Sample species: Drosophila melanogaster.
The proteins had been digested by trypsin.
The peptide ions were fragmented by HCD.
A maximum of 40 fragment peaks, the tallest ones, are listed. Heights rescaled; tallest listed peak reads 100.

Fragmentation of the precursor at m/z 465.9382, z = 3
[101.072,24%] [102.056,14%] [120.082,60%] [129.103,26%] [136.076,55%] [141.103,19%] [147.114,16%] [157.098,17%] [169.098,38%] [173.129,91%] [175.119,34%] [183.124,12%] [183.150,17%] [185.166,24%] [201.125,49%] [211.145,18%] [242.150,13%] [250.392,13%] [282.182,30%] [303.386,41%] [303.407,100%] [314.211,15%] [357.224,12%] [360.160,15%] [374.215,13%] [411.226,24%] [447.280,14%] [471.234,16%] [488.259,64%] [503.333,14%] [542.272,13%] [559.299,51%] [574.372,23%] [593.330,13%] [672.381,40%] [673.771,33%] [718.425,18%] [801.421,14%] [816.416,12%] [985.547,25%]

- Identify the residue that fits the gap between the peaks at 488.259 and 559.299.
  Here the gap is 71.040, a match for alanine (A) with its residue mass of 71.037.

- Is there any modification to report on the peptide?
  The answer is no.

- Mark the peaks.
  y1 +R = 175.12, y3 +AQ = 374.22, y4 +N = 488.26, y5 +A = 559.30, y6 +L = 672.38, y7 +E = 801.42, y9 +AL = 985.55, b2 +SI = 201.13, b3 +I = 314.21, y4-NH3 = 471.23, y5-NH3 = 542.27, a2 = 173.13, internal-IPA = 282.18, internal-PALE = 411.23, immonium Q = 101.07, immonium E = 102.06

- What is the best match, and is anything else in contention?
  SIIPALELANAQR
Chance of being right: 0.99

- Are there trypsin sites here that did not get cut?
  Zero.

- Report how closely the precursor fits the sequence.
  Theory gives m/z 465.9367; the error is then +3.3 ppm.

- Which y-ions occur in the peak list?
  y1, y3, y4, y5, y6, y7 and y9.

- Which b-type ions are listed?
  b2 and b3.